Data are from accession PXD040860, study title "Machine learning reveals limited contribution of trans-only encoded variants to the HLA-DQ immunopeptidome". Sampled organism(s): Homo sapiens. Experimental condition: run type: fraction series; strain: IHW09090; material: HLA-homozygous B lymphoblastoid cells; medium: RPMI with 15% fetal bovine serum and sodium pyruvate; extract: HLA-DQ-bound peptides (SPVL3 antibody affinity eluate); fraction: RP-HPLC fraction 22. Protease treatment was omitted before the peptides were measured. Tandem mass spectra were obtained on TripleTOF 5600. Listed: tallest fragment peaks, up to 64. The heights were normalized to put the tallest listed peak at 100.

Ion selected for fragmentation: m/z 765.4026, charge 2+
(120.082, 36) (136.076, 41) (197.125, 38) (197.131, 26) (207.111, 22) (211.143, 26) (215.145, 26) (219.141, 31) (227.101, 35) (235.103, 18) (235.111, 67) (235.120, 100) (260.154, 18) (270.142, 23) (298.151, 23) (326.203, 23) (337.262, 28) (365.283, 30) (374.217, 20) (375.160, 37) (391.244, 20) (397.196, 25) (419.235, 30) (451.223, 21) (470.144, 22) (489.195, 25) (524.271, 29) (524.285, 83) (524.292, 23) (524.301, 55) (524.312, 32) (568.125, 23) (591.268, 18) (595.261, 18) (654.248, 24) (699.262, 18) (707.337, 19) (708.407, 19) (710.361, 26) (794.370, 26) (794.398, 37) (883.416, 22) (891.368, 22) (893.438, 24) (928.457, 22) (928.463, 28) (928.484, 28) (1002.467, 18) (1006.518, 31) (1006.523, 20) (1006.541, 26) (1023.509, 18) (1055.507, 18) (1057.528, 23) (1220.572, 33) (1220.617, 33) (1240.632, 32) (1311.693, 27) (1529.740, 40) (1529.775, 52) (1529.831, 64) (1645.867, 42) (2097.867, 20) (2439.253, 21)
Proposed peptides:
#1 VPIFEGYSLPHAVT, probable, 90%
Formula: C73H108N16O20
Mass error: -1.3 ppm
Explained intensity: 18%
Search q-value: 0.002
Measured neutral mass: 1528.791 Da
Order taken from the database: V1-P2, F4-S8, P10-H11, V13-T14
Marked peaks:
524.285,y(5)
136.076,imm Y
120.082,imm F
1220.617,y(11)
1240.632,b(11)
1311.693,b(12)
197.131,b(2)
893.438,b(8)
1006.523,b(9)
1055.507,y(10)-18